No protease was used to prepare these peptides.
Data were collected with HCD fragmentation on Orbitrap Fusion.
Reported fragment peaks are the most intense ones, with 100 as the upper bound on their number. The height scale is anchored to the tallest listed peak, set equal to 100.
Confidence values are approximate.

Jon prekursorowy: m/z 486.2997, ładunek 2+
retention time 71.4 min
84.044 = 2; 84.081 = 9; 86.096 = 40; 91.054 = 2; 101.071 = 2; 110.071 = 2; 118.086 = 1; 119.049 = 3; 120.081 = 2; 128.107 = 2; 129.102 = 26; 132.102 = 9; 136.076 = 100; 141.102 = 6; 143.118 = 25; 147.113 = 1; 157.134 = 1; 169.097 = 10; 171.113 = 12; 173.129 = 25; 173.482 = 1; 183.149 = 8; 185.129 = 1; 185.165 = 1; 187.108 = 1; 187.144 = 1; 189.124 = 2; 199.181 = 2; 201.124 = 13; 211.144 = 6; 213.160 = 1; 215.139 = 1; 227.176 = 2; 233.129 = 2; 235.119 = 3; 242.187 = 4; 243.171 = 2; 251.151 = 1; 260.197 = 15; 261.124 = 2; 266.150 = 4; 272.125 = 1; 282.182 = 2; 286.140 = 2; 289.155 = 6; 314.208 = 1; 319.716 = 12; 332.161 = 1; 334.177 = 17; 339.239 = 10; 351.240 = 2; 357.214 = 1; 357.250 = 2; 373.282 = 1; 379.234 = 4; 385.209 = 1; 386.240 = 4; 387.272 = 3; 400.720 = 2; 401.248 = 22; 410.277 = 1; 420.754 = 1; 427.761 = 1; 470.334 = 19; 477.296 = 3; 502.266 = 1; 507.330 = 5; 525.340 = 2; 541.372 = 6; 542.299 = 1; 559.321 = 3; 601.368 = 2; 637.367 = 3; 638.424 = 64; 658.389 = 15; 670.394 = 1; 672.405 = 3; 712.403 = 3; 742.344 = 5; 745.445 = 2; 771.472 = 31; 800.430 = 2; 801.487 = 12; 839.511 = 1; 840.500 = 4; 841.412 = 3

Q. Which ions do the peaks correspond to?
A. y1 (132.102), y2 (260.197), y3 (373.282), y4 (470.334), y5 (541.372), y6 (638.424), y6++ (319.716), y7 (801.487), y7++ (401.248), b2 (171.113), b3 (334.177), b5 (502.266), b7 (712.403), b8 (840.500), b8++ (420.754), y2-H2O (242.187), y2-NH3 (243.171), a2 (143.118), prec-H2O++ (477.296), int. PA-CO (141.102), int. PA (169.097), int. PL-CO (183.149), int. PL (211.144), int. YP-CO (233.129), int. YP (261.124), int. PAP (266.150), int. APL (282.182), int. YPA (332.161), int. PLK (339.239), int. PAPL (379.234), int. APLK (410.277), int. PAPLK (507.330), immonium K-NH3 (84.081), immonium L/I (86.096), immonium Y (136.076)

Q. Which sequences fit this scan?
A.
1. GLYPAPLKI (99%)

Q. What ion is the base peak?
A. Ion immonium Y is the peak at m/z 136.076: the immonium ion of tyrosine.